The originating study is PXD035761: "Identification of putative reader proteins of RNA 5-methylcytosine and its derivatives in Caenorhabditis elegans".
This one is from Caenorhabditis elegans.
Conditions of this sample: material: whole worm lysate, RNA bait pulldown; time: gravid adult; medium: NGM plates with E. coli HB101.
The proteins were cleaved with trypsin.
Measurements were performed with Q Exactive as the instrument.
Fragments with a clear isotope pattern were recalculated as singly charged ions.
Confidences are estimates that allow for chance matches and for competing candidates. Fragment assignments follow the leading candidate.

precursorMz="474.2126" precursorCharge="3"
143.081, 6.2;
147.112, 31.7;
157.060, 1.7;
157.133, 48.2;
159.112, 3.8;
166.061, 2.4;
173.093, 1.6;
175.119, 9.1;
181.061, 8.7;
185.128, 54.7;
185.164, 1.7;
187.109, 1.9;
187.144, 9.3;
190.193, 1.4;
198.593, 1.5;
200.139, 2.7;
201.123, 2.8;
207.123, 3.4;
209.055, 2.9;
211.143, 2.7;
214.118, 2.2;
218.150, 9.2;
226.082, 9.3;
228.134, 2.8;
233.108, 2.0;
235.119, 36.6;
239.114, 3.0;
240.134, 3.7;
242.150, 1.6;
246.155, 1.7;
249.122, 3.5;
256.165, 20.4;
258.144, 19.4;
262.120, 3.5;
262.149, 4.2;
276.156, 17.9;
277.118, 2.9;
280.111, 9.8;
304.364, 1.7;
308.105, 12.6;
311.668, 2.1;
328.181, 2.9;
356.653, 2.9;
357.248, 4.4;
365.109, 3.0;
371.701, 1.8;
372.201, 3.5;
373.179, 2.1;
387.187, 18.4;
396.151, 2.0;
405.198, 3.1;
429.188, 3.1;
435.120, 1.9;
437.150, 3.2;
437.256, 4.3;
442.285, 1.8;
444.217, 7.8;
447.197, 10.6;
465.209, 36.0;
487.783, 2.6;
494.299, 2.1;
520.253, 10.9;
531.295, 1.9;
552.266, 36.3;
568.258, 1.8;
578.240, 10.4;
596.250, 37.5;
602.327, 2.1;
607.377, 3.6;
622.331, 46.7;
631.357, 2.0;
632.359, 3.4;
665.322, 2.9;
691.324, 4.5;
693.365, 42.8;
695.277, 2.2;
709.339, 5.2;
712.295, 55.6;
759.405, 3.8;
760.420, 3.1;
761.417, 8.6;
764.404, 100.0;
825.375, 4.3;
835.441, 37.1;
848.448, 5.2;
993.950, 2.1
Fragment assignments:
147.112 → y1
276.156 → y2
405.198 → y3
552.266 → y4
712.295 → y5
356.653 → y5++
825.375 → y6
235.119 → b2
465.209 → b4
233.108 → b4++
596.250 → b5
709.339 → b6
258.144 → y2-H2O
387.187 → y3-H2O
695.277 → y5-NH3
447.197 → b4-H2O
578.240 → b5-H2O
691.324 → b6-H2O
207.123 → a2
568.258 → a5
437.150 → int(C[+57.0215]FE)
Putative IDs: {"PHTEMLC[+57.0215]FEEK": "99%"}
Formula: C61H93N15O20S2
Calculated mass: 1419.6163 Da
Error: -0.2 ppm
Intensity explained: 37%
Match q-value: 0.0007